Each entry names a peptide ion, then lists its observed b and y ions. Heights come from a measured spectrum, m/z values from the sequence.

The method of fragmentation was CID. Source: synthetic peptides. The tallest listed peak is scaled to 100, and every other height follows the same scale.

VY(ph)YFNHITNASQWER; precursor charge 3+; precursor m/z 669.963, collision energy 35
304.162	6	y2+
309.653	2	y4++
343.105	37	b2+
353.169	5	y5++
388.688	3	y6++
445.709	3	y7++
452.673	87	b6++
490.241	32	y3+
496.233	8	y8++
506.169	15	b3+
509.215	45	b7++
552.775	9	y9++
559.739	40	b8++
616.760	19	b9++
618.299	30	y4+
621.305	17	y10++
652.279	98	b10++
653.237	14	b4+
678.326	4	y11++
695.795	9	b11++
705.331	63	y5+
751.860	18	y12++
759.824	14	b12++
767.280	14	b5+
776.369	36	y6+
833.392	94	y13++
852.864	6	b13++
890.411	64	y7+
904.339	41	b6+
917.385	3	b14++
954.907	39	y14++
991.459	100	y8+
1017.423	6	b7+
1104.543	9	y9+
1118.471	4	b8+
1232.514	2	b9+
1241.602	2	y10+
1303.551	4	b10+

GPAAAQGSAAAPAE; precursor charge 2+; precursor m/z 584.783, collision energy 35
219.098	2	y2+
297.156	2	b4+
316.150	64	y3+
368.193	4	b5+
387.187	26	y4+
458.225	3	y5+
496.251	6	b6+
529.262	9	y6+
553.273	3	b7+
616.294	1	y7+
640.305	7	b8+
673.315	7	y8+
711.342	4	b9+
782.379	27	b10+
801.374	5	y9+
853.416	100	b11+
872.411	5	y10+
1021.506	7	b13+

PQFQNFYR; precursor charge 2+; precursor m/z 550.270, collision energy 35
175.119	5	y1+
226.119	34	b2+
338.182	12	y2+
373.187	9	b3+
437.714	2	y6++
485.251	10	y3+
501.246	10	b4+
599.294	18	y4+
615.289	3	b5+
727.352	24	y5+
762.357	3	b6+
874.421	100	y6+
925.420	2	b7+
1002.479	8	y7+

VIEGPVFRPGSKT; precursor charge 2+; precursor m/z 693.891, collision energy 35
213.160	5	b2+
248.160	2	y2+
342.202	4	b3+
396.722	1	y7++
399.224	5	b4+
446.256	2	y8++
449.761	4	b8++
489.267	18	y5+
494.782	15	y9++
496.277	4	b5+
498.287	4	b9++
523.293	62	y10++
570.314	9	b11++
587.814	95	y11++
595.345	9	b6+
634.362	100	b12++
644.356	32	y12++
645.368	21	y6+
742.413	5	b7+
792.436	22	y7+
891.505	6	y8+
898.515	23	b8+
988.557	32	y9+
995.567	1	b9+
1045.579	40	y10+
1052.589	5	b10+
1139.621	5	b11+
1174.621	33	y11+

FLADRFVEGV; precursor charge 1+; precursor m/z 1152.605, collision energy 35
603.325	14	b5+
706.388	74	y6+
750.393	4	b6+
821.415	12	y7+
849.462	10	b7+
892.452	3	y8+
978.504	100	b8+
1005.536	2	y9+
1035.526	20	b9+

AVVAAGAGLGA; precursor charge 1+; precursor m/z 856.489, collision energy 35
412.255	2	b5+
445.241	6	y6+
469.277	4	b6+
516.278	6	y7+
540.314	17	b7+
587.315	7	y8+
597.336	20	b8+
686.383	4	y9+
710.420	100	b9+
767.441	46	b10+
785.452	4	y10+

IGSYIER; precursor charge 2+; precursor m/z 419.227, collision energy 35
171.113	37	b2+
175.119	20	y1+
258.145	14	b3+
290.658	1	y4++
304.162	18	y2+
334.174	11	y5++
362.685	3	y6++
534.292	7	b5+
580.309	33	y4+
663.335	4	b6+
667.341	100	y5+
724.362	90	y6+

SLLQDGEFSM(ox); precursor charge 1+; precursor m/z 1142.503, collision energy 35
400.154	12	y3+
442.266	3	b4+
529.196	4	y4+
557.293	10	b5+
586.218	28	y5+
614.314	3	b6+
701.245	48	y6+
743.357	53	b7+
829.303	60	y7+
890.425	83	b8+
942.387	100	y8+
977.457	70	b9+

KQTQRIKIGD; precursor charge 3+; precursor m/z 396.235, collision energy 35
304.150	4	y3+
358.208	16	b3+
465.772	68	y8++
498.819	4	b8++
529.801	100	y9++
545.329	4	y5+

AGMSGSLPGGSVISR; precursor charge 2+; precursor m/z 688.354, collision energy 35
262.151	2	y2+
375.235	2	y3+
474.303	2	y4+
491.192	1	b6+
558.804	4	y12++
561.336	1	y5+
604.276	21	b7+
618.357	2	y6+
624.324	2	y13++
652.835	4	y14++
675.378	3	y7+
772.431	100	y8+
885.515	8	y9+
972.547	4	y10+
1029.569	5	y11+
1114.556	2	b13+
1116.601	2	y12+

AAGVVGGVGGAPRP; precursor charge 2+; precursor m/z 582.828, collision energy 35
200.103	6	b3+
272.172	10	y2+
299.171	29	b4+
327.190	7	y7++
355.701	4	y8++
369.224	54	y3+
384.212	2	y9++
398.240	29	b5+
433.746	8	y10++
440.262	24	y4+
455.261	13	b6+
483.280	11	y11++
497.283	35	y5+
511.791	16	y12++
512.283	19	b7+
525.296	52	b13++
547.309	21	y13++
554.305	80	y6+
611.351	33	b8+
653.373	11	y7+
668.373	14	b9+
710.394	30	y8+
725.394	9	b10+
767.416	100	y9+
796.431	39	b11+
866.484	87	y10+
893.484	12	b12+
965.553	2	y11+
1022.574	2	y12+
1049.585	4	b13+